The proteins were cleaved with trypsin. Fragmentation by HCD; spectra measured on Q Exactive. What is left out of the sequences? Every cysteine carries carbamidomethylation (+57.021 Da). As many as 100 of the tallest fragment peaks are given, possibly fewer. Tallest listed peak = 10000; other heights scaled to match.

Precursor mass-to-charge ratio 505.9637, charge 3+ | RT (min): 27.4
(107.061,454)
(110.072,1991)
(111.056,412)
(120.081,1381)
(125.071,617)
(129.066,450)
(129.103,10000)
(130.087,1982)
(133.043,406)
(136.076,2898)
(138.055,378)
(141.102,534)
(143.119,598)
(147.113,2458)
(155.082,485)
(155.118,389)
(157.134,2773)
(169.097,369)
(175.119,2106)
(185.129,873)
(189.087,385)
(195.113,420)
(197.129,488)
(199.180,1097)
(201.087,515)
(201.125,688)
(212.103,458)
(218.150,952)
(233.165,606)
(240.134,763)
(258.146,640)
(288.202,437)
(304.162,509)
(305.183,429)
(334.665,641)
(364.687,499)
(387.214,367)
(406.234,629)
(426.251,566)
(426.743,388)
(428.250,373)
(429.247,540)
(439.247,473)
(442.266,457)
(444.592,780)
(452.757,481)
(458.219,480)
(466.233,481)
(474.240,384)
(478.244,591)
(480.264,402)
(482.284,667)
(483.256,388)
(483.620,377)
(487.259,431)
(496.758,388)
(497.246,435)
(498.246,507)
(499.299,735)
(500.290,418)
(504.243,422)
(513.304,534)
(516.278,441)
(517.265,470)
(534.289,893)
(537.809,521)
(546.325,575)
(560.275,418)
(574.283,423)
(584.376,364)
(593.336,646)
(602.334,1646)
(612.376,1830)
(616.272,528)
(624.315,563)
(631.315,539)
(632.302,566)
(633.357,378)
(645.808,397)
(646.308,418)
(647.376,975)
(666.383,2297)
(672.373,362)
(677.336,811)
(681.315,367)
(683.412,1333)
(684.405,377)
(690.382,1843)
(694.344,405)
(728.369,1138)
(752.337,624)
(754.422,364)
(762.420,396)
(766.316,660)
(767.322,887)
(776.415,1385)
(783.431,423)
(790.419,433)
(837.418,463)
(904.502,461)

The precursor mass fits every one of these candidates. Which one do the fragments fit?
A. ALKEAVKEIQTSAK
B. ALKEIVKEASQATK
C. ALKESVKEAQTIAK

Answer: A, ALKEAVKEIQTSAK.

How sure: 99%
Assigned peaks: 147.113 y_1, 218.150 y_2, 305.183 y_3, 406.234 y_4, 534.289 y_5, 647.376 y_6, 776.415 y_7, 452.757 y_8 2+, 537.809 y_10 2+, 602.334 y_11 2+, 666.383 y_12 2+, 444.592 y_12 3+, 482.284 y_13 3+, 185.129 b_2, 442.266 b_4, 513.304 b_5, 612.376 b_6, 129.103 y_1-H2O, 130.087 y_1-NH3, 201.125 y_2-NH3, 516.278 y_5-H2O, 517.265 y_5-NH3, 426.251 b_8-H2O 2+, 426.743 b_8-NH3 2+, 157.134 a_2, 584.376 a_6, 500.290 precursor-NH3 3+, 428.250 int(KEAV)